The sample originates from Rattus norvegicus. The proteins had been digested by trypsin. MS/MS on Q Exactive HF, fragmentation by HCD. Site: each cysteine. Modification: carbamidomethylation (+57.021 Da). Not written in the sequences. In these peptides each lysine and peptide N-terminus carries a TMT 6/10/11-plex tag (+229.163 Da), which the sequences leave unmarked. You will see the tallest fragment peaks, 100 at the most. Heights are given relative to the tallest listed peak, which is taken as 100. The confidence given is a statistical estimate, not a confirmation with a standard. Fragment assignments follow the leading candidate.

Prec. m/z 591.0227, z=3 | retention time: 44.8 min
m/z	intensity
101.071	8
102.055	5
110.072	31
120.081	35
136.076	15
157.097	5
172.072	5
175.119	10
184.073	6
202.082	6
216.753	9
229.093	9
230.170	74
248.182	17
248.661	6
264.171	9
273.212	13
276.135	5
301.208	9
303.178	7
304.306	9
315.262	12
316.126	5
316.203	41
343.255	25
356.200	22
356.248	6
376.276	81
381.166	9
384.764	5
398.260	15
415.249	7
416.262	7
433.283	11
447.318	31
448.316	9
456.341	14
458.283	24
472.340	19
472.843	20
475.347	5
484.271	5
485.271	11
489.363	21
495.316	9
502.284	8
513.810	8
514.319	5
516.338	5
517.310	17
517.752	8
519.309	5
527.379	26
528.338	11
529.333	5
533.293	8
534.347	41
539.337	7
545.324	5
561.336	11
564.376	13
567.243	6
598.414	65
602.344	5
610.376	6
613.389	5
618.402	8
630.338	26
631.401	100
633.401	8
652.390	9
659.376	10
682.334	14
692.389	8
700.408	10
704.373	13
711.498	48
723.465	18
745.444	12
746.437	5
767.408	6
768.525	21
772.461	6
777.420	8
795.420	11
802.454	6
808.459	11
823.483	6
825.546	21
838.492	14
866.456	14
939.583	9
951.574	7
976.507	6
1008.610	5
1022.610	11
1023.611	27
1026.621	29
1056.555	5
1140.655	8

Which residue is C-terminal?
That is lysine (K).

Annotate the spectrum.
- 376.28: y(1) +K
- 447.32: y(2) +A
- 534.35: y(3) +S
- 631.40: y(4) +P
- 316.20: y(4)(2+)
- 745.44: y(5) +N
- 343.26: b(1) +L
- 456.34: b(2) +L
- 527.38: b(3) +A
- 598.41: b(4) +A
- 711.50: b(5) +L
- 768.53: b(6) +G
- 825.55: b(7) +G
- 939.58: b(8) +N
- 1026.62: b(9) +S
- 1140.66: b(10) +N
- 516.34: y(3)-H2O
- 613.39: y(4)-H2O
- 1008.61: b(9)-H2O
- 315.26: a(1)
- 172.07: int(GN)
- 184.07: int(NS-H2O)
- 202.08: int(NS)
- 229.09: int(GGN)
- 316.13: int(NSN)
- 230.17: tag ion

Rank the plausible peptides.
LLAALGGNSNPSAK (99%)

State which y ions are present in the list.
y1, y2, y3, y4 and y5.

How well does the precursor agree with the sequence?
That is an error of +3.2 ppm, since the calculated m/z is 591.0208.